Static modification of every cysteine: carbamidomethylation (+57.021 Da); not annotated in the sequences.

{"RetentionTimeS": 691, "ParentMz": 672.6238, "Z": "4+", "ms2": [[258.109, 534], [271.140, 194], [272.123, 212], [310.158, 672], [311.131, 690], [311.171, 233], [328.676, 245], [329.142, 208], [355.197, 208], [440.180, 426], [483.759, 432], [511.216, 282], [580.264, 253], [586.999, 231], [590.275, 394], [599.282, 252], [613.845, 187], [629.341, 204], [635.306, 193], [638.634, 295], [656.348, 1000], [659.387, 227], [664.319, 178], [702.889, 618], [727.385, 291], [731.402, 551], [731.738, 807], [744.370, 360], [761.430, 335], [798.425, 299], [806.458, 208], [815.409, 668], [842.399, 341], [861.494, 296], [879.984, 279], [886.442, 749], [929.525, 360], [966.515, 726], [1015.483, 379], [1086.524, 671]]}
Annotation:
656.348	y7
328.676	y7^2
727.385	y8
798.425	y9
966.515	y11
483.759	y11^2
702.889	y16^2
879.984	y19^2
586.999	y19^3
731.402	y24^3
806.458	y26^3
271.140	b3
761.430	b8
929.525	b10
861.494	b18^2
311.171	int PAAA
355.197	int PEK
731.738	y24^3 isotope
Peptide matches:
* AAQPKPPAPAPEKPAAAKPAAAPAQAGGR	0.90
Modifications: none | Elemental formula: C119H195N37O34 | Calculated mass: 2686.4667 Da | Precursor mass error: -0.2 ppm | Cleavages seen: 9 of 28 | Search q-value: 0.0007 | Precursor neutral mass: 2686.466 Da | Order taken from the database: A1-Q3, P4-K5, P6-A8, P9-A10, P11-K13, P14-K18, P19-A20, P23-R29

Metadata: Species sampled: Myxococcus xanthus. Experimental condition: material: cells; treatment: biotin 100 µM and cephalexin 35 µg/ml; time: 4 h; medium: 1% CTT liquid medium; extract: streptavidin enrichment of biotinylated proteins, on-bead tryptic digest. Digest: trypsin. Peptides were fragmented with HCD and the spectra were recorded on Orbitrap Exploris 480.